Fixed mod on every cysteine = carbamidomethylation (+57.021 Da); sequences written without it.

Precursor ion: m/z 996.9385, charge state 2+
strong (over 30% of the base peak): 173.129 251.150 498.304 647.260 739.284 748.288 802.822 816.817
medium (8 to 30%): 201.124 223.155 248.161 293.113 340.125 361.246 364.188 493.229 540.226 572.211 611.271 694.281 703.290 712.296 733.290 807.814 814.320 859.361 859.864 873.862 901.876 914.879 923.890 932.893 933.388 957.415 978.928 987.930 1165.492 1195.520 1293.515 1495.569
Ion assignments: 173.129 -> a2, 201.124 -> b2, 223.155 -> internal HL-CO, 248.161 -> y2, 251.150 -> internal HL, 293.113 -> internal YE, 340.125 -> internal SDH, 361.246 -> y3, 364.188 -> b3, 493.229 -> b4, 498.304 -> y4, 647.260 -> b10^2+, 739.284 -> b12-H2O^2+, 748.288 -> b12^2+, 807.814 -> b13-H2O^2+, 816.817 -> b13^2+, 914.879 -> b15-H2O^2+, 923.890 -> b15^2+, 987.930 -> precursor-H2O^2+, 1293.515 -> b10, 1495.569 -> b12
Peptide: SIYEYYHALDSDHLTK + a calcium ion in place of two protons (+37.947 Da) (site open) - fairly confident, 90%
Protein: Hypoxia-inducible factor 1-alpha (HIF1A, Q16665)
Residues: 274-289
Protein's organism: Homo sapiens

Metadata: In terms of species, the sample is from Homo sapiens. Cleaved with trypsin. Tandem mass spectra were obtained on Q Exactive by means of HCD fragmentation.